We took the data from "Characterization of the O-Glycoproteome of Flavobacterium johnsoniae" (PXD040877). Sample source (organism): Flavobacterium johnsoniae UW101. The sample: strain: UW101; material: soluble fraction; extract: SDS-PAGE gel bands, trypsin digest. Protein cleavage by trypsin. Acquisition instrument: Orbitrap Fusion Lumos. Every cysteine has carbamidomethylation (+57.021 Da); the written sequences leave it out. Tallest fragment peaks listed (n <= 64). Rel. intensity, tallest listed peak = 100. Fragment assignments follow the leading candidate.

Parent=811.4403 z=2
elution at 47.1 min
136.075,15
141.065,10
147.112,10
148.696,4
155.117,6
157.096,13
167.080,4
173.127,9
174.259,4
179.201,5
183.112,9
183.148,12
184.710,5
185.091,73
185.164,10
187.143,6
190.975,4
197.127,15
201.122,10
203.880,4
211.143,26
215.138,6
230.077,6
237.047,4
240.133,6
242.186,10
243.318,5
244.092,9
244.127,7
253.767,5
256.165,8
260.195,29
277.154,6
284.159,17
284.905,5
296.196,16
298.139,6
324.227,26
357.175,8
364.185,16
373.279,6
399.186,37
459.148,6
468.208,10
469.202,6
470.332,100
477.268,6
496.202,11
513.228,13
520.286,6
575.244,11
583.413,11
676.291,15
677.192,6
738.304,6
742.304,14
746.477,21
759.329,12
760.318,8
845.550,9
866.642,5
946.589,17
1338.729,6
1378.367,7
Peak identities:
  470.332 y4
  185.091 b2
  399.186 b4
  260.195 y2
  211.143 internal LP
  324.227 internal LPL
  746.477 y6
  946.589 y8
  284.159 b3
  364.185 internal YTV
  136.075 Imm-Y
  676.291 b6
  157.096 a2
  513.228 b5
  759.329 b7-H2O
  183.148 internal LP-CO
  583.413 y5
  496.202 b5-NH3
  201.122 internal TV
  147.112 y1
  242.186 y2-H2O
  173.127 internal TV-CO
  845.550 y7
  183.112 internal TV-H2O
  256.165 a3
  760.318 b7-NH3
  373.279 y3
  230.077 internal DN
  477.268 internal TVYL
  1338.729 y11
  277.154 internal YL
  167.080 b2-H2O
Matches:
1. [Delta:H(2)C(2)]-TGVDNYTVYLPLLK 90%
Calculated mass: 1620.8763 Da
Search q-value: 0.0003
Species: Flavobacterium johnsoniae
Measured neutral mass: 1620.866 Da
Order taken from the database: T1-G2